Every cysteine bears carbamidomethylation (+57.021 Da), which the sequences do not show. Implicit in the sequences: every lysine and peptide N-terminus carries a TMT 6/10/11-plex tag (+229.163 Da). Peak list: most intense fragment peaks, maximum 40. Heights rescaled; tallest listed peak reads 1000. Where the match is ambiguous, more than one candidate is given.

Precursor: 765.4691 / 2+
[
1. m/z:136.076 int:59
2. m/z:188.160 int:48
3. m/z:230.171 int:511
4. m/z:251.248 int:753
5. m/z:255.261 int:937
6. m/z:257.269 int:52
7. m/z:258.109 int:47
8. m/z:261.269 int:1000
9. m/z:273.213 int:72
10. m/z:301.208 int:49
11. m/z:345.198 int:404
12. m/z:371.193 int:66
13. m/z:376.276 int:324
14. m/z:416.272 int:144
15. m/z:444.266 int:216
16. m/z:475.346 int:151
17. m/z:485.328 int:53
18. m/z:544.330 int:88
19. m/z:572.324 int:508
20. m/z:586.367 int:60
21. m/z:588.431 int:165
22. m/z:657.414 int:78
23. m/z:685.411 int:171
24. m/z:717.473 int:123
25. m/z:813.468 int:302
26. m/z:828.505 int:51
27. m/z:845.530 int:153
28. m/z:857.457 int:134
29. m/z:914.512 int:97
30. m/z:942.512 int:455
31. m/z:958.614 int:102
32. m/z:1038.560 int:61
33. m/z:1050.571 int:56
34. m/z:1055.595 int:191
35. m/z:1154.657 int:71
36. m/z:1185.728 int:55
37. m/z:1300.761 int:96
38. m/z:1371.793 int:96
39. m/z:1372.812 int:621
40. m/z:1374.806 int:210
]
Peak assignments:
  376.276 y1
  475.346 y2
  588.431 y3
  717.473 y4
  845.530 y5
  958.614 y6
  345.198 b1
  444.266 b2
  572.324 b3
  685.411 b4
  813.468 b5
  942.512 b6
  1055.595 b7
  1154.657 b8
  828.505 y5-NH3
  1038.560 b7-NH3
  416.272 a2
  544.330 a3
  657.414 a4
  914.512 a6
  258.109 int QE
  371.193 int LQE
  230.171 tag ion
Candidate: DVQLQEIVK - 99%
Modifications: only the fixed ones
Calculated monoisotopic mass: 1528.9230 Da
Bonds covered: 8 of 8
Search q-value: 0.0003
Observed mass: 1528.924 Da

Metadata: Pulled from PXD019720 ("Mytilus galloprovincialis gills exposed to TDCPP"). This one is from Mytilus galloprovincialis. Peptides were generated by digestion with trypsin. The peptides were measured on LTQ Orbitrap Elite.